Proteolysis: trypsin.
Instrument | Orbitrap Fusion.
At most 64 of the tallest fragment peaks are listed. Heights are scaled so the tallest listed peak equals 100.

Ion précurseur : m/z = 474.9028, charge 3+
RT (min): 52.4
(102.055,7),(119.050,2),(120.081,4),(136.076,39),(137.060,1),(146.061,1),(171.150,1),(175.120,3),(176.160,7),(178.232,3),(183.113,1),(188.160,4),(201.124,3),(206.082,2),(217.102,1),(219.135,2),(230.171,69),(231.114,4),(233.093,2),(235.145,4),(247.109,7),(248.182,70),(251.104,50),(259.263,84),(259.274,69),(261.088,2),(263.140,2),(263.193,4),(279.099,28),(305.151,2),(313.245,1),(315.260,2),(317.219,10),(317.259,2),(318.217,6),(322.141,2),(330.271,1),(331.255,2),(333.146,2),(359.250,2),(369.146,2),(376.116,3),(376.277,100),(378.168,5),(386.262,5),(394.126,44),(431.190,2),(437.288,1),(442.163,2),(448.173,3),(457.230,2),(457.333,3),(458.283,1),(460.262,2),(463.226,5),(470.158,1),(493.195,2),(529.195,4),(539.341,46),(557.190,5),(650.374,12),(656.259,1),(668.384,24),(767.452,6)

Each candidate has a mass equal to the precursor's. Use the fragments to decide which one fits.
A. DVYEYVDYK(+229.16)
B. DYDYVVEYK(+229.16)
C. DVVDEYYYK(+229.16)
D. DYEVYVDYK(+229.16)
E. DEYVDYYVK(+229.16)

Option B: DYDYVVEYK(+229.16). The matched b and y ions number 3 for A, 8 for B, 2 for C, 3 for D and 1 for E.

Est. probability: 99%
Interpreted peaks:
| m/z | ion |
|---|---|
| 376.277 | y1 |
| 539.341 | y2 |
| 668.384 | y3 |
| 767.452 | y4 |
| 279.099 | b2 |
| 394.126 | b3 |
| 557.190 | b4 |
| 656.259 | b5 |
| 359.250 | y1-NH3 |
| 650.374 | y3-H2O |
| 261.088 | b2-H2O |
| 376.116 | b3-H2O |
| 251.104 | a2 |
| 529.195 | a4 |
| 235.145 | internal YV-CO |
| 263.140 | internal YV |
| 378.168 | internal DYV |
| 442.163 | internal YDY |
| 102.055 | immonium E |
| 136.076 | immonium Y |
| 230.171 | tag ion |